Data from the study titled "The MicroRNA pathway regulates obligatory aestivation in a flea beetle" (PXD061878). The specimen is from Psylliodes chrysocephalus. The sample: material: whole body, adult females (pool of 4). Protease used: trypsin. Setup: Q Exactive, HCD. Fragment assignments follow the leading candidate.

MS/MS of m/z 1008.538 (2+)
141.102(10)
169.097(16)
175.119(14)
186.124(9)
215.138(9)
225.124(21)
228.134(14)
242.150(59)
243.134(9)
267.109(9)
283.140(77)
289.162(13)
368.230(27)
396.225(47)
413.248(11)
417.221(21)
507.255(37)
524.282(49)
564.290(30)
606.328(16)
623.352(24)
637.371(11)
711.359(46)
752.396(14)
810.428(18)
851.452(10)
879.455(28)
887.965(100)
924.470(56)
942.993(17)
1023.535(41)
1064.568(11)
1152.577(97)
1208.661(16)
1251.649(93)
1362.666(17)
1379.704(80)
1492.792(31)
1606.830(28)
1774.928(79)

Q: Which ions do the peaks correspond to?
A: 175.12 y_1, 289.16 y_2, 417.22 y_3, 564.29 y_4, 711.36 y_5, 810.43 y_6, 924.47 y_7, 1023.54 y_8, 1152.58 y_9, 1251.65 y_10, 1379.70 y_11, 1492.79 y_12, 1606.83 y_13, 1774.93 y_15, 887.97 y_15^2+, 242.15 b_2, 524.28 b_5, 637.37 b_6, 879.46 y_15-NH3^2+, 942.99 y_16-H2O^2+, 225.12 b_2-NH3, 507.26 b_5-NH3, 141.10 int PA-CO, 169.10 int PA, 228.13 int NL, 283.14 int PAN, 396.23 int PANL, 623.35 int PANLQV

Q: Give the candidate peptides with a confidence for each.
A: IQPANLQVEVNVFFQNR 99%

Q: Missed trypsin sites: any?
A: None were missed.